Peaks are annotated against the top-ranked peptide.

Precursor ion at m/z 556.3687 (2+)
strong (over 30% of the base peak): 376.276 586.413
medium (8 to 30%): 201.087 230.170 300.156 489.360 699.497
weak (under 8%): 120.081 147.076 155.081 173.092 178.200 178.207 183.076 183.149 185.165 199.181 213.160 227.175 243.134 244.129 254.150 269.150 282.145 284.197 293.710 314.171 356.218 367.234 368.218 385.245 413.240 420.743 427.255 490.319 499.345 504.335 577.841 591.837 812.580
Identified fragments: 376.276 = y1 +K(tmt), 489.360 = y2 +I, 586.413 = y3 +P, 699.497 = y4 +L, 812.580 = y5 +I, 201.087 = b2 +EA, 300.156 = b3 +V, 413.240 = b4 +I, 183.076 = b2-H2O, 282.145 = b3-H2O, 173.092 = a2, 385.245 = a4, 185.165 = int VI-CO, 199.181 = int IL-CO, 213.160 = int VI, 227.175 = int IL, 284.197 = int AVI, 230.170 = tag ion
Candidates: {"EAVILPIK(tmt)": "99%"}
Elemental formula: C50[13C]4H95N10[15N]O13
Monoisotopic mass: 1110.7215 Da
Backbone bonds with an ion: 6 of 7

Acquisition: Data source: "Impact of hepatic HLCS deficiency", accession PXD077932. Origin (species): Mus musculus. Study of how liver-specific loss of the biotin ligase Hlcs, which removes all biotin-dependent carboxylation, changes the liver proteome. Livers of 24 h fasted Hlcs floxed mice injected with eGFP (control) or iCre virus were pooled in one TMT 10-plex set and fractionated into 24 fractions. Sample details: run type: fraction series; material: liver; genotype: Hlcs floxed; time: 24 h fasted; tmt mix: eGFP-injected control and iCre-injected Hlcs liver knockout; fraction: 1. Enzymatic digestion was performed using trypsin. Run on Orbitrap Fusion Lumos, fragmented with HCD.